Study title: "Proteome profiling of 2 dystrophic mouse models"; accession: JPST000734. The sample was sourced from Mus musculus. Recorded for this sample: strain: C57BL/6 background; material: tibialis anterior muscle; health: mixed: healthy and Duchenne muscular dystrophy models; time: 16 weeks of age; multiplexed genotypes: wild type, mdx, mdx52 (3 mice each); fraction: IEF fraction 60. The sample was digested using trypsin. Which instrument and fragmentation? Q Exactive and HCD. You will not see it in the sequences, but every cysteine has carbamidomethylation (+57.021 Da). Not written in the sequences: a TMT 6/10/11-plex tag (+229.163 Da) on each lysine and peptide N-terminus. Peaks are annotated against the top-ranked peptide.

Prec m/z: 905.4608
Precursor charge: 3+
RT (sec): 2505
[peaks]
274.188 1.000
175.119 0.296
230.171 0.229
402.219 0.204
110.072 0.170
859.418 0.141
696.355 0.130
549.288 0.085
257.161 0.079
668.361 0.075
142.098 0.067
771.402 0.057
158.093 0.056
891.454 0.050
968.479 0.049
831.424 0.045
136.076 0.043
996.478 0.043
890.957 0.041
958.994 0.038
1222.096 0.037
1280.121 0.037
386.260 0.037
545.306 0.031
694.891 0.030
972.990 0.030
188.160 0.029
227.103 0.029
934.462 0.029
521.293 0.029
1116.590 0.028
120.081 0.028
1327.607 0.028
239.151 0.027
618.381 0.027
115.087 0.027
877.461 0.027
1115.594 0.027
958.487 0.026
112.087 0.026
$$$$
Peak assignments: 110.072 -> imm H, 112.087 -> imm R-NH3, 120.081 -> imm F, 136.076 -> imm Y, 158.093 -> y1-NH3, 175.119 -> y1, 227.103 -> int. PE, 230.171 -> tag ion, 257.161 -> y2-NH3, 274.188 -> y2, 402.219 -> b2, 521.293 -> a3, 545.306 -> y5, 549.288 -> b3, 618.381 -> int. PKY, 668.361 -> a4, 694.891 -> y10^2+, 696.355 -> b4, 771.402 -> y7, 831.424 -> a5, 859.418 -> b5, 890.957 -> b11^2+, 891.454 -> b11^2+ 13C, 934.462 -> y8, 968.479 -> a6, 996.478 -> b6
Best hit: GDFFYHSENPKYPEVGDVR
ID confidence: high
PTMs: only the fixed ones
Formula: C119[13C]8H182N28[15N]2O36
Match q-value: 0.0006
Protein's organism: Mus musculus
Order not fixed by the main ion series: G1-D2, S7-N9, P10-K11, P13-E14, V15-D17